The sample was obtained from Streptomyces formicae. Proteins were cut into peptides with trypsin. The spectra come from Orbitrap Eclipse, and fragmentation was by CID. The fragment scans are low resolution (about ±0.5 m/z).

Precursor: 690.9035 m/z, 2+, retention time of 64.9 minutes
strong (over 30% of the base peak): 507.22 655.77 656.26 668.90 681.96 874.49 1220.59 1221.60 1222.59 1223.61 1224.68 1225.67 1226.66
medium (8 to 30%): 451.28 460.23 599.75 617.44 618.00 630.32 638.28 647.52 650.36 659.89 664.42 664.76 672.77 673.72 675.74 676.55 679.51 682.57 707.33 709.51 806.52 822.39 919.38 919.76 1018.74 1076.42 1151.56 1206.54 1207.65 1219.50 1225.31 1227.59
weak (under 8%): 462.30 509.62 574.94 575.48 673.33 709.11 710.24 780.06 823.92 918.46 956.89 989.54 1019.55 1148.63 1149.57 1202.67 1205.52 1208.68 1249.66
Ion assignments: 462.30 y4, 507.22 b2, 575.48 y5, 681.96 precursor-H2O(2+), 707.33 b4, 806.52 b5, 874.49 y8, 919.38 b6, 989.54 y9, 1018.74 b7, 1019.55 b7+i, 1206.54 b9, 1207.65 b9+i
Sequence: [TMTpro]-SDSLVLVTSR (almost certain)
Modified residues: a TMTpro tag on the N-terminus | Chemical formula: C53[13C]7H106N14[15N]2O20 | Error: -1.5 ppm | Bonds covered: 7 of 9 | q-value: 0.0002 | Source protein: AAA+ ATPase domain-containing protein (KY5_5107c, A0A291QFB1) | Organism: Streptomyces formicae | Measured neutral mass: 1379.792 Da | Residues whose order the peaks leave open: S3-L4, T8-S9